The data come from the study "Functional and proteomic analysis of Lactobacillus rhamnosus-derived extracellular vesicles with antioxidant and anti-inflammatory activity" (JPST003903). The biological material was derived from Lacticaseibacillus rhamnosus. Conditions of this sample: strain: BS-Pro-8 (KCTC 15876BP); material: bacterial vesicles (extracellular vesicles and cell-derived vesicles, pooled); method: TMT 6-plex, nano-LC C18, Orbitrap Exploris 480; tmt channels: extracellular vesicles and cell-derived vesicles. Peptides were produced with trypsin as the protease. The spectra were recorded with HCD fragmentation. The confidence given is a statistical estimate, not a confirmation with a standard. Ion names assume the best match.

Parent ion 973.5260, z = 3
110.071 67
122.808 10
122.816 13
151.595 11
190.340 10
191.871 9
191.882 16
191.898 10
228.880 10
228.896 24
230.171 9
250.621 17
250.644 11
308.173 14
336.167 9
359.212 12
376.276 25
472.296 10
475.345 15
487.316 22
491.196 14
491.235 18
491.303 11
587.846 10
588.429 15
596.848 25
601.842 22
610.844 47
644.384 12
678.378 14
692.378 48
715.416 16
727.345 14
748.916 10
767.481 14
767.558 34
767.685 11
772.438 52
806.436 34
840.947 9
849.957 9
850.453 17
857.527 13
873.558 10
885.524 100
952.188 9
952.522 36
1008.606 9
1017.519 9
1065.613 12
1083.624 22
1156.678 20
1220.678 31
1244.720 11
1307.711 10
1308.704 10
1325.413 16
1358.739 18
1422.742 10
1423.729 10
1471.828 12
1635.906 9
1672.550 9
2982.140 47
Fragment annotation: {"imm(H)": 110.071, "whole tag": 230.171, "int PTH": 336.167, "b1": 359.212, "y1": 376.276, "b2": 472.296, "y2": 475.345, "y3": 588.429, "b10-H2O²⁺": 601.842, "b10²⁺": 610.844, "b4": 644.384, "b11²⁺": 692.378, "b5": 715.416, "int PTHYID": 727.345, "b12²⁺": 748.916, "b6": 772.438, "b13²⁺": 806.436, "b14-H2O²⁺": 840.947, "b14²⁺": 849.957, "b14²⁺ iso1": 850.453, "a7": 857.527, "y6-CH4SO": 873.558, "b7": 885.524, "p-CH4SO³⁺": 952.188, "y7": 1008.606, "y16²⁺": 1017.519, "b9-H2O": 1065.613, "b9": 1083.624, "y9-CH4SO": 1156.678, "b10": 1220.678, "y10": 1307.711, "y10 iso1": 1308.704, "y11-CH4SO": 1358.739, "y11": 1422.742, "y12-CH4SO": 1471.828}
ID: (tmt)-ELTAAGIPTHYIDSPDATTM(ox)IVK(tmt) - 0.99
Monoisotopic mass: 2917.5513 Da
Intensity explained: 62%
Cleavages seen: 16 of 22
Protein: Phosphoribosylaminoimidazole-succinocarboxamide synthase (purC, A0A0D6UCX2)
Residues: 61-83
Order not shown by the fragments: T3-A4, P8-T9, P15-D16, A17-M20